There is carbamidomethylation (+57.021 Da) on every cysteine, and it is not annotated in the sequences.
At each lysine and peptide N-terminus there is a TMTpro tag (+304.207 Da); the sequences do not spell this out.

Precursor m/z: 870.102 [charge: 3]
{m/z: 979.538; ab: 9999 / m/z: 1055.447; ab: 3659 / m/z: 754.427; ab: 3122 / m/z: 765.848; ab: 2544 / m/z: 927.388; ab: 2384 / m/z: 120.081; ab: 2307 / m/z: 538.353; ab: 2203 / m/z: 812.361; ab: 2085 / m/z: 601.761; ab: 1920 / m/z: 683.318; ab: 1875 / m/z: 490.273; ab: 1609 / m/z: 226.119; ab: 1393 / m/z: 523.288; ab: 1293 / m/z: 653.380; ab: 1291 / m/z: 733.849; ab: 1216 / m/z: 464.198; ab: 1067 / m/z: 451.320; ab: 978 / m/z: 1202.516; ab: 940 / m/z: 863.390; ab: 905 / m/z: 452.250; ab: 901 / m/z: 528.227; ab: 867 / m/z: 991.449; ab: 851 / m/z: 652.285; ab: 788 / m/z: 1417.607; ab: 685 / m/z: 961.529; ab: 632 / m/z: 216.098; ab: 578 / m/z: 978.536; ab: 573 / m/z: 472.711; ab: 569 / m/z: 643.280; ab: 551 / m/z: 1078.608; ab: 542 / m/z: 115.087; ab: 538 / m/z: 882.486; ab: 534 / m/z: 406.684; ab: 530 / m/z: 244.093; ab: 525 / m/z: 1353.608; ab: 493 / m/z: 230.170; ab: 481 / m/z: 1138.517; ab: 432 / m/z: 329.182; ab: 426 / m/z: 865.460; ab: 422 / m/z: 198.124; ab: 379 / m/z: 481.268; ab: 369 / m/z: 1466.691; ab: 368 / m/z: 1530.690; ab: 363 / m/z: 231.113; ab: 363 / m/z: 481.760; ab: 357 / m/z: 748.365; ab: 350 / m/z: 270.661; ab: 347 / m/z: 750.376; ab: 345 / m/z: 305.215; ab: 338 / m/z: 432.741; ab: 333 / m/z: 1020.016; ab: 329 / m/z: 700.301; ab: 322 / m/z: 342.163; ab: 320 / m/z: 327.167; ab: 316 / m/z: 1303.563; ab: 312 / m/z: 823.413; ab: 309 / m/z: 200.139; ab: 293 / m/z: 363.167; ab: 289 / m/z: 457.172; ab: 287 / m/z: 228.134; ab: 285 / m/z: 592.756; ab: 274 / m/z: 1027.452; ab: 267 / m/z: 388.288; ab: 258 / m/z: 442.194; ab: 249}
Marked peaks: 451.320 (y1) | 538.353 (y2) | 653.380 (y3) | 754.427 (y4) | 882.486 (y5) | 979.538 (y6) | 490.273 (y6²⁺) | 1078.608 (y7) | 452.250 (b1) | 523.288 (b2) | 683.318 (b3) | 812.361 (b4) | 927.388 (b5) | 1055.447 (b6) | 1202.516 (b7) | 1303.563 (b8) | 1417.607 (b9) | 1530.690 (b10) | 865.460 (y5-NH3) | 432.741 (y5-H2O²⁺) | 961.529 (y6-H2O) | 481.268 (y6-H2O²⁺) | 481.760 (y6-NH3²⁺) | 748.365 (b4-CH4SO) | 863.390 (b5-CH4SO) | 991.449 (b6-CH4SO) | 1138.517 (b7-CH4SO) | 1353.608 (b9-CH4SO) | 1466.691 (b10-CH4SO) | 1027.452 (a6) | 198.124 (internal PQ-CO) | 200.139 (internal NL-CO) | 216.098 (internal TN) | 226.119 (internal PQ) | 228.134 (internal NL) | 244.093 (internal DQ) | 327.167 (internal PQT) | 329.182 (internal TNL) | 363.167 (internal FTN) | 442.194 (internal PQTD) | 120.081 (F immonium) | 305.215 (intact tag)
Peptide: M(+15.99)ACEDQFTNLVPQTDSK, 99%
Share of listed intensity explained: 76% | Cleavages seen: 16 of 16 | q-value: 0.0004 | Protein's organism: Mus musculus | Precursor neutral mass: 2607.284 Da | Order not fixed by the main ion series: none

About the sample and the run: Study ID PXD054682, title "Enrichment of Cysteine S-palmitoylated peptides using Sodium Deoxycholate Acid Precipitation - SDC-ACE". Organisms in this study: Acyrthosiphon pisum and Mus musculus. Sample conditions: material: tissue membrane protein fraction (pooled TMT mix of six tissues); tmt channels: kidney, heart, brain, liver, brown adipose tissue, white adipose tissue (2 replicates each), tissue mixture; extract: SDC-ACE enriched de-palmitoylated peptides; method: TMTpro labelling, high pH RP fractionation, Orbitrap Exploris 480, HCD; fraction: high pH fraction 04. Digestion enzyme: trypsin. Fragmentation by HCD.